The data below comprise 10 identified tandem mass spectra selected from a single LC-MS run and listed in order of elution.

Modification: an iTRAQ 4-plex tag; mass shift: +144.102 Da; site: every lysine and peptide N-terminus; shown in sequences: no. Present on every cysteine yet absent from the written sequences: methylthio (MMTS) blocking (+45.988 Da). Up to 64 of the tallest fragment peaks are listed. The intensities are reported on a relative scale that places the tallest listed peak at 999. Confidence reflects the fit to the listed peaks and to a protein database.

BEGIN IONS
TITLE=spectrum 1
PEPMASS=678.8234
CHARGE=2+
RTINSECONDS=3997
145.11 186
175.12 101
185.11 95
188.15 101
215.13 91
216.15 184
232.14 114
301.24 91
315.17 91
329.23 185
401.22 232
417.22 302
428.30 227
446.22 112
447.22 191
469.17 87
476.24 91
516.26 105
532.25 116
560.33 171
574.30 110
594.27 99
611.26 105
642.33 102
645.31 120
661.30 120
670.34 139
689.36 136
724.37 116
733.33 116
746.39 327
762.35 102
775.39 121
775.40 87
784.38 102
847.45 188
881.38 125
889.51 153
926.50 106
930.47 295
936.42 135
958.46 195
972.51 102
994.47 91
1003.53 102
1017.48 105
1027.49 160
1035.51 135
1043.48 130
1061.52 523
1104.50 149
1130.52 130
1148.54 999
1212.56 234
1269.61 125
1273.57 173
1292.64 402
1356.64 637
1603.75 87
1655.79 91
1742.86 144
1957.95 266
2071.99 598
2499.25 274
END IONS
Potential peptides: {"SMM[+15.9949]TWIGQSR": "85%", "SM[+15.9949]MTWIGQSR": "5%"}
Error: -9.2 ppm | Matched intensity: 19%
Peak annotations, taking the likeliest candidate:
175.12 → y1
232.14 → b1
446.22 → b3-64
447.22 → y4
611.26 → b4
746.39 → y6
847.45 → y7
930.47 → y8-64
994.47 → y8
1356.64 → prec

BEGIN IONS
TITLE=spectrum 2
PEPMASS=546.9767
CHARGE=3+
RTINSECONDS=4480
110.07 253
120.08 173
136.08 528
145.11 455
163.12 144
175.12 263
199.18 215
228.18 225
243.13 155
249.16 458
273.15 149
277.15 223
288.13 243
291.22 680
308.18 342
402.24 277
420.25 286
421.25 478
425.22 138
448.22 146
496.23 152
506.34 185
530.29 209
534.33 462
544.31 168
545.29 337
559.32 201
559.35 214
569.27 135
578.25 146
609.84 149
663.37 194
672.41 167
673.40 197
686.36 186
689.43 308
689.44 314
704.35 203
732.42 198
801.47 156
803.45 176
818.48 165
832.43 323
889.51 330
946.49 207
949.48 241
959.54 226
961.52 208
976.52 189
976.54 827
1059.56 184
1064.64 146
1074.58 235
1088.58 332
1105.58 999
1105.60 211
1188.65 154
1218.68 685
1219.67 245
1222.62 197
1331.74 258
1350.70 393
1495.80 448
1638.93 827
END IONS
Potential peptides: {"YLIESAELREK": "99%"}
Error: -9.1 ppm | Matched intensity: 44%
Peak annotations:
136.08 → Y immonium
291.22 → y1
308.18 → b1
402.24 → y2-18
420.25 → y2
421.25 → b2
506.34 → a3
534.33 → b3
559.32 → y3-17
609.84 → y9^2
663.37 → b4
672.41 → y4-17
689.44 → y4
732.42 → b5-18
801.47 → y5-17
803.45 → b6-18
818.48 → y5
889.51 → y6
959.54 → y7-17
976.54 → y7
1088.58 → y8-17
1105.60 → y8
1218.68 → y9
1219.67 → b9
1331.74 → y10

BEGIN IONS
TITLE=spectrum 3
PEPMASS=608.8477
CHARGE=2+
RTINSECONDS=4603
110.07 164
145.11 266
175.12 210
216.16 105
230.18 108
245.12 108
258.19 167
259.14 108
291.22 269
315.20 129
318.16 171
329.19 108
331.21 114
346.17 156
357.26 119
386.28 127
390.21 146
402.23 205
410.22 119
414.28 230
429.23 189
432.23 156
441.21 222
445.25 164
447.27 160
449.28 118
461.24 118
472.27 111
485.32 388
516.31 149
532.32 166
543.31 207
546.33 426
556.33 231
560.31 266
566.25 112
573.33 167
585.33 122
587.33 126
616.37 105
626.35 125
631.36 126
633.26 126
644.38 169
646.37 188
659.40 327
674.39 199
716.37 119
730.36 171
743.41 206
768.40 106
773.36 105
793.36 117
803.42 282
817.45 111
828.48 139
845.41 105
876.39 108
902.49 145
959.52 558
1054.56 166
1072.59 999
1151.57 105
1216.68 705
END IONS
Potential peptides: {"LGVETIAVDR": "99%"}
Error: -11.2 ppm | Matched intensity: 19%
Peak annotations:
175.12 → y1
386.28 → a3
414.28 → b3
573.33 → y5
626.35 → b5-18
644.38 → b5
674.39 → y6
803.42 → y7
828.48 → b7
902.49 → y8
959.52 → y9

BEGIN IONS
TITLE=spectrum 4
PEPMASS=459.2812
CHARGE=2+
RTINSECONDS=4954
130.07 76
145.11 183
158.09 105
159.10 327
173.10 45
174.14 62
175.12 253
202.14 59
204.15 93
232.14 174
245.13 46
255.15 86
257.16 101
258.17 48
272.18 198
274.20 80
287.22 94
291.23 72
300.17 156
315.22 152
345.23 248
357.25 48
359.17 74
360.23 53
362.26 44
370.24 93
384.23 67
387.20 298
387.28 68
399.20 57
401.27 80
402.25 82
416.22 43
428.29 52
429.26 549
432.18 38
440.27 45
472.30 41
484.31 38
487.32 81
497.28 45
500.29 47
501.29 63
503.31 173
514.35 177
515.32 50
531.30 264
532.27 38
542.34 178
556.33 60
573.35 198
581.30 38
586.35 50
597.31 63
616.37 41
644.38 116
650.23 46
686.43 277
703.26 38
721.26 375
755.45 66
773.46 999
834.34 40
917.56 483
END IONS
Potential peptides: {"SIEGLVR": "95%"}
Error: +1.6 ppm | Matched intensity: 29%
Peak annotations:
158.09 → y1-17
175.12 → y1
204.15 → a1
232.14 → b1
257.16 → y2-17
274.20 → y2
345.23 → b2
387.28 → y3
531.30 → b4
573.35 → y5
644.38 → b5
686.43 → y6
917.56 → prec

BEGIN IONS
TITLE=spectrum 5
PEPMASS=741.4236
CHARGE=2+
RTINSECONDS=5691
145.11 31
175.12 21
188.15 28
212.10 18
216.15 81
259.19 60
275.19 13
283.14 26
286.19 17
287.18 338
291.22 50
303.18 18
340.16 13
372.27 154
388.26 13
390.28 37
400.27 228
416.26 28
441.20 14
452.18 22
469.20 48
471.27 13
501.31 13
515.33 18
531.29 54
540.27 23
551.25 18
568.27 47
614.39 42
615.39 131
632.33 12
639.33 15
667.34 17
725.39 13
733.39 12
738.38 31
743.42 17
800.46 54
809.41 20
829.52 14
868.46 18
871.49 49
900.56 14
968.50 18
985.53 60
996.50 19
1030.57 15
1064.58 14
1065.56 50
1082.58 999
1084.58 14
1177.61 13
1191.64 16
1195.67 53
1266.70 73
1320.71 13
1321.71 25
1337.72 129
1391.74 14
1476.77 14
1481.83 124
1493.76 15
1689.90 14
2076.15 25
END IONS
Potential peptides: {"AAIPNAGEVVAAVR": "99%"}
Error: -10.6 ppm | Matched intensity: 69%
Peak annotations:
175.12 → y1
188.15 → a1
216.15 → b1
259.19 → a2
287.18 → b2
372.27 → a3
400.27 → b3
416.26 → y4
469.20 → PNAGE internal
515.33 → y5
568.27 → PNAGEV internal
614.39 → y6
800.46 → y8
868.46 → b8
871.49 → y9
968.50 → y10-17
985.53 → y10
1064.58 → y11-18
1065.56 → y11-17
1082.58 → y11
1191.64 → b12-17
1195.67 → y12
1266.70 → y13

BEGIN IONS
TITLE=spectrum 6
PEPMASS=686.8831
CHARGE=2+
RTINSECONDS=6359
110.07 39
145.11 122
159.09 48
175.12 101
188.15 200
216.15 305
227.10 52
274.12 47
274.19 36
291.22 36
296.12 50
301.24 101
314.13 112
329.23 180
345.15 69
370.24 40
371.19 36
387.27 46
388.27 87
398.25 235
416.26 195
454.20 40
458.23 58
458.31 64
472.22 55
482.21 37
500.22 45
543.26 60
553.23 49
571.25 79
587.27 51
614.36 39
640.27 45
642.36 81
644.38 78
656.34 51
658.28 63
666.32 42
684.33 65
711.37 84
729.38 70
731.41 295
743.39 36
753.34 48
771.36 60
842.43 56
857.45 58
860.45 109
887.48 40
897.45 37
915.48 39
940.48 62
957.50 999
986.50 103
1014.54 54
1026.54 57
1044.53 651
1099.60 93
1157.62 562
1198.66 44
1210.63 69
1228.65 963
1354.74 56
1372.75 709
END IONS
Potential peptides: {"ALSPESWALVR": "99%"}
Error: -8.4 ppm | Matched intensity: 66%
Peak annotations:
159.09 → W immonium
175.12 → y1
188.15 → a1
216.15 → b1
227.10 → PE internal
274.12 → SW internal
274.19 → y2
296.12 → SPE-18 internal
301.24 → a2
314.13 → SPE internal
329.23 → b2
345.15 → SWA internal
370.24 → y3-17
387.27 → y3
388.27 → a3
398.25 → b3-18
416.26 → b3
458.23 → SWAL internal
458.31 → y4
571.25 → PESWA internal
614.36 → a5
642.36 → b5
644.38 → y5
684.33 → PESWAL internal
711.37 → b6-18
729.38 → b6
731.41 → y6
842.43 → y7-18
860.45 → y7
897.45 → b7-18
915.48 → b7
940.48 → y8-17
957.50 → y8
986.50 → b8
1026.54 → y9-18
1044.53 → y9
1099.60 → b9
1157.62 → y10
1198.66 → b10

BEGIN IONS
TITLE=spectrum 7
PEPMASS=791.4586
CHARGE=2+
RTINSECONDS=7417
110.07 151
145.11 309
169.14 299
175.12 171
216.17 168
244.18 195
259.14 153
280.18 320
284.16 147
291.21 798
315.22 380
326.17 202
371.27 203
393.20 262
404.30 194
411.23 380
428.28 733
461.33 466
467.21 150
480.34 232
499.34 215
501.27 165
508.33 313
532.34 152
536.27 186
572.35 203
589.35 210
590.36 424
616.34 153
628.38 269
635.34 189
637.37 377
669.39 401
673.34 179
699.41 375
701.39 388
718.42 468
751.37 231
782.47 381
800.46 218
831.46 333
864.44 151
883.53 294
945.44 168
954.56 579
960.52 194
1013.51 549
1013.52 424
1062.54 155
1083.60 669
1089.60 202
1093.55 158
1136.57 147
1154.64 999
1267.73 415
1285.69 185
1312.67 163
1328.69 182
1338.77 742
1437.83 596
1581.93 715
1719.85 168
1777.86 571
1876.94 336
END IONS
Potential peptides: {"VALAEATLGAIPGVR": "99%"}
Error: -21.8 ppm | Matched intensity: 36%
Peak annotations:
175.12 → y1
244.18 → b1
315.22 → b2
411.23 → y4-17
499.34 → b4
628.38 → b5
669.39 → y7
699.41 → b6
782.47 → y8
800.46 → b7
883.53 → y9
954.56 → y10
1083.60 → y11
1154.64 → y12
1267.73 → y13
1338.77 → y14
1581.93 → prec

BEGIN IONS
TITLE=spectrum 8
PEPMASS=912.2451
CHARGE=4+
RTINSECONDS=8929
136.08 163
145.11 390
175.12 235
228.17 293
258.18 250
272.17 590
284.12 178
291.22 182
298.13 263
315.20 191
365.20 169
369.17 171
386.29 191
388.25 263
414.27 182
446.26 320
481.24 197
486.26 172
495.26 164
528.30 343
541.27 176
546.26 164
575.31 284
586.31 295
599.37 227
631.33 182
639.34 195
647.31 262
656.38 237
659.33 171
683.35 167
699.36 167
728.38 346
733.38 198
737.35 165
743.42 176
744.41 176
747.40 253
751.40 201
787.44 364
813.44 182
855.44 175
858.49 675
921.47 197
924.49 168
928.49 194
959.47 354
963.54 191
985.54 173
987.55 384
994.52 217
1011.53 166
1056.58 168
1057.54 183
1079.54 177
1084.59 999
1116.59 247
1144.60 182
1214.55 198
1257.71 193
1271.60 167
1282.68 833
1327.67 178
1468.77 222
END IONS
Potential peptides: {"IGVNAGSLEKDIQEKYGEPTPEALVESALR": "90%"}
Error: -3.1 ppm | Matched intensity: 35%
Peak annotations:
145.11 → cleaved tag
175.12 → y1
284.12 → GEP internal
386.29 → a3
446.26 → y4
575.31 → y5
599.37 → b5
639.34 → PEALVE internal
656.38 → b6
743.42 → b7
858.49 → y8
985.54 → b9
987.55 → y9
1084.59 → y10
1282.68 → y12
1468.77 → y14

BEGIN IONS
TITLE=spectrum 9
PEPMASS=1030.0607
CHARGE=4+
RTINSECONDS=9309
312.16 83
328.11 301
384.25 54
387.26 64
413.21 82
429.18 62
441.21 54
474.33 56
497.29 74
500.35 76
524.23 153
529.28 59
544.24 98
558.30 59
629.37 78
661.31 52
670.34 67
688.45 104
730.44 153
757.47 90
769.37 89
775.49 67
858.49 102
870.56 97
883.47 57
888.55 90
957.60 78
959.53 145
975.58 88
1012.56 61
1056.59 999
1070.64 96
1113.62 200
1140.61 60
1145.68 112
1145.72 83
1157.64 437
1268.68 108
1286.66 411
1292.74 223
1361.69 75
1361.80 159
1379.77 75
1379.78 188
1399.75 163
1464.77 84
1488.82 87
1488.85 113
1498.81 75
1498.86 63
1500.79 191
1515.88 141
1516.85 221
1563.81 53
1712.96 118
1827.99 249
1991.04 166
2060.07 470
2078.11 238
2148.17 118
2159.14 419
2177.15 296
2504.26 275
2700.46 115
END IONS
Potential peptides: {"GKTLSLSLGFSHPVDYSVPDDITIETPTQTEIVIR": "90%"}
Error: +6.4 ppm | Matched intensity: 75%
Peak annotations:
328.11 → PDD internal
429.18 → GFSH internal
474.33 → b2
500.35 → y4
670.34 → PTQTEI internal
688.45 → b4
730.44 → y6
757.47 → b5-18
775.49 → b5
858.49 → y7
870.56 → b6-18
957.60 → b7-18
959.53 → y8
975.58 → b7
1056.59 → y9
1140.61 → y10-17
1145.72 → b9
1157.64 → y10
1268.68 → y11-18
1286.66 → y11
1292.74 → b10
1361.80 → b11-18
1379.78 → b11
1399.75 → y12
1488.85 → a12
1498.86 → b12-18
1500.79 → y13
1516.85 → b12
1712.96 → b14
1827.99 → b15
1991.04 → b16
2060.07 → b17-18
2078.11 → b17
2159.14 → b18-18
2177.15 → b18
2504.26 → b21

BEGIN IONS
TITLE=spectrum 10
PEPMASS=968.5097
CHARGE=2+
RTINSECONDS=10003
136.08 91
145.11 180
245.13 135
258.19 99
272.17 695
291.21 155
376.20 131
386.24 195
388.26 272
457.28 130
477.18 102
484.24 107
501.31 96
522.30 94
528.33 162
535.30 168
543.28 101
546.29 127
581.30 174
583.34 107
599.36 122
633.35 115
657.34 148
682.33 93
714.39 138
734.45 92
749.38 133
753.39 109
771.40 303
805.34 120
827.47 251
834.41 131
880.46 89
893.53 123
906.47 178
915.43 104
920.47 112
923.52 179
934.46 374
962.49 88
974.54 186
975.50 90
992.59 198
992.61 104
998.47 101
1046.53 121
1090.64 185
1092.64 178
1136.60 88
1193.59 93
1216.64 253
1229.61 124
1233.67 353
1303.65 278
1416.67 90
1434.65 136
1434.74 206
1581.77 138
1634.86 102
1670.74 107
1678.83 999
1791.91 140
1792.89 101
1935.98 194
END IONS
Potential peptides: {"IPFMSGGQFPMPLTIR": "90%"}
Error: -9.5 ppm | Matched intensity: 20%
Peak annotations:
258.19 → b1
633.35 → b4
827.47 → y7
962.49 → b8
974.54 → y8
1216.64 → y11
1416.67 → b12-18
1581.77 → y14
1678.83 → y15

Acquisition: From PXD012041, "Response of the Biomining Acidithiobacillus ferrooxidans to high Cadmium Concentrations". The sample material stems from Acidithiobacillus ferrooxidans ATCC 53993. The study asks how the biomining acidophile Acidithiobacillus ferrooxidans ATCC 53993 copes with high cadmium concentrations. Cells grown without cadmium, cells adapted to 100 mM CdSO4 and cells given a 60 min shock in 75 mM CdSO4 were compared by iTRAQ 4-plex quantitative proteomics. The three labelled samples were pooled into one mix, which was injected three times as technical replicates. Conditions of this sample: strain: ATCC 53993; material: cells; itraq mix: control (114), adapted to 100 mM CdSO4 (115), 60 min shock in 75 mM CdSO4 (116). Proteins were proteolysed with trypsin. The measurements were made on TripleTOF 5600.